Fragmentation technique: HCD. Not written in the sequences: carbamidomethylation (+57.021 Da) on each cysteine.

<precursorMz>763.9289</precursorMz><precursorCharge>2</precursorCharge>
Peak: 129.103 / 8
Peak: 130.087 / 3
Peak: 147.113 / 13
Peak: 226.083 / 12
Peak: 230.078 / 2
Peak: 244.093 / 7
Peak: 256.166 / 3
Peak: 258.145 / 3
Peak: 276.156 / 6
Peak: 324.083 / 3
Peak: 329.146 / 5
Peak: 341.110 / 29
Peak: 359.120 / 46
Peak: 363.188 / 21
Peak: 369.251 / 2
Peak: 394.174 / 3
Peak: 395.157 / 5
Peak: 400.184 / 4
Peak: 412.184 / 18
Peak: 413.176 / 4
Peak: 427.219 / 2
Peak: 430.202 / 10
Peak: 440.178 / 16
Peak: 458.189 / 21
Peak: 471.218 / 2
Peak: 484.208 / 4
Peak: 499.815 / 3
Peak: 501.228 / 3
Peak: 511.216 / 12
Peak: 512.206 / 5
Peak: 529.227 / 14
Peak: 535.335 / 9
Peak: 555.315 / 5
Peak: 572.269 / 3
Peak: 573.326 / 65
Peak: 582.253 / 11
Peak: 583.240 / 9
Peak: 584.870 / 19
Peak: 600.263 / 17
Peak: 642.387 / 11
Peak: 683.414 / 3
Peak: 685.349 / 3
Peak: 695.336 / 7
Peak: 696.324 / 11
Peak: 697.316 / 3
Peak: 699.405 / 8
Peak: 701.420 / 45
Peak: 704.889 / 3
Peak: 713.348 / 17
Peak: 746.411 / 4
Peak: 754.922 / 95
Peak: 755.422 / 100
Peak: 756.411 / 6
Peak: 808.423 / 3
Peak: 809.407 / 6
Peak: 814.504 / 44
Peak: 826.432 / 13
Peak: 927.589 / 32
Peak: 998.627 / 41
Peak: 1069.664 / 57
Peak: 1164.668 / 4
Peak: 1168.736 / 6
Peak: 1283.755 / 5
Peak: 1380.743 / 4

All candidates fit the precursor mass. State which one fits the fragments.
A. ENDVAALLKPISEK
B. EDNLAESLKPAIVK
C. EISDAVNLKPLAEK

Which one? A, ENDVAALLKPISEK.

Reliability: 99%
What each peak is:
129.103  y1-H2O
130.087  y1-NH3
147.113  y1
226.083  b2-H2O
230.078  internal ND
244.093  b2
256.166  internal AAL
258.145  y2-H2O
276.156  y2
329.146  internal NDV
341.110  b3-H2O
359.120  b3
363.188  y3
369.251  internal AALL
400.184  internal NDVA
427.219  internal PISE
440.178  b4-H2O
458.189  b4
499.815  y9 2+
501.228  a5
511.216  b5-H2O
529.227  b5
535.335  y10 2+
555.315  y5-H2O
572.269  a6
573.326  y5
582.253  b6-H2O
583.240  b6-NH3
584.870  y11 2+
600.263  b6
642.387  y12 2+
683.414  y6-H2O
685.349  a7
695.336  b7-H2O
696.324  b7-NH3
699.405  y13 2+
701.420  y6
713.348  b7
754.922  precursor-H2O 2+
755.422  precursor-H2O 2+ M+1
808.423  b8-H2O
809.407  b8-NH3
814.504  y7
826.432  b8
927.589  y8
998.627  y9
1069.664  y10
1164.668  b11
1168.736  y11
1283.755  y12
1380.743  b13